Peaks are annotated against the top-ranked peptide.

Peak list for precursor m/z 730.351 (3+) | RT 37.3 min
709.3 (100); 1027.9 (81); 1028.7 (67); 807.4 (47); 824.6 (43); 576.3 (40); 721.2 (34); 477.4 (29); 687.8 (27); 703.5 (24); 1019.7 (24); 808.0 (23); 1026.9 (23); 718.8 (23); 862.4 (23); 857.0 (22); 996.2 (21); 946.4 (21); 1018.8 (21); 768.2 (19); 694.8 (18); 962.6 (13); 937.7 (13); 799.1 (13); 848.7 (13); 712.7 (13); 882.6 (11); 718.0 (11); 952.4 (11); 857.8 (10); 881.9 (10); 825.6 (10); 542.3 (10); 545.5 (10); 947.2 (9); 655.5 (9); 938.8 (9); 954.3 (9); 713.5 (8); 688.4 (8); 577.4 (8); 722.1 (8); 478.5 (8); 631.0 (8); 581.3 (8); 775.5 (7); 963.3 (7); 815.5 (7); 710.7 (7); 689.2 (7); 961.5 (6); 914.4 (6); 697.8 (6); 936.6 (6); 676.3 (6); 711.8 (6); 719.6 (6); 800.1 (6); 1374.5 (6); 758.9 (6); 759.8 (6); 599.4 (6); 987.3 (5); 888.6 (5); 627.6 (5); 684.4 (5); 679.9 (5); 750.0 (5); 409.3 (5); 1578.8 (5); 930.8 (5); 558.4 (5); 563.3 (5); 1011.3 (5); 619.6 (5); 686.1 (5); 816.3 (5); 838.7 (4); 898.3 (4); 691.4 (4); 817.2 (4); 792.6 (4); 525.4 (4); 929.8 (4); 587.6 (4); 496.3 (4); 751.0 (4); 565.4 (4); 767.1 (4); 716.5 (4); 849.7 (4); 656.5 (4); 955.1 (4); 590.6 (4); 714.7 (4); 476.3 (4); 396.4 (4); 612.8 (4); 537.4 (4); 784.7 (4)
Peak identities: y4 = 477.4, y5 = 576.3, y6 = 691.4, y8 = 952.4, y9 2+ = 545.5, y12 2+ = 687.8, y13 2+ = 768.2, y14 2+ = 824.6, y15 2+ = 881.9, y16 2+ = 946.4, y17 2+ = 1027.9, b4 = 542.3, b5 = 655.5, b11 2+ = 676.3, b12 2+ = 750.0, b13 2+ = 807.4, b14 2+ = 857.0, b16 2+ = 962.6, y5-H2O = 558.4, b3-H2O = 409.3, b17 2+ or y17-H2O 2+ = 1018.8, y4 isotope = 478.5, y5 isotope = 577.4, b5 isotope = 656.5
Candidate sequences:
#1 K[+6.0201]YEDIC[+57.0215]PSTHNM[+15.9949]DVPNIK[+6.0201] [0.98]
Modifications: a heavy SILAC label on K1, carbamidomethylation on C6, oxidation on M12 and a heavy SILAC label on K18 | Calculated monoisotopic mass: 2188.0331 Da | Cleavages seen: 13 of 17 | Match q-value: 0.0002 | Precursor neutral mass: 2188.031 Da

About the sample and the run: The specimen is from Mus musculus. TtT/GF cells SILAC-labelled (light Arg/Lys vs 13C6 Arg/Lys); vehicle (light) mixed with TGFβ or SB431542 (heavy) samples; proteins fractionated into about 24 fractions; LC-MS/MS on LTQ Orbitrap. Sample details: strain: TtT/GF; material: cultured cells; silac mix: vehicle (light) and TGFβ (heavy); fraction: fraction 9. Digestion protease: trypsin. What were the spectra measured on? LTQ Orbitrap. Low-resolution MS/MS; allow 0.5 m/z on fragment masses.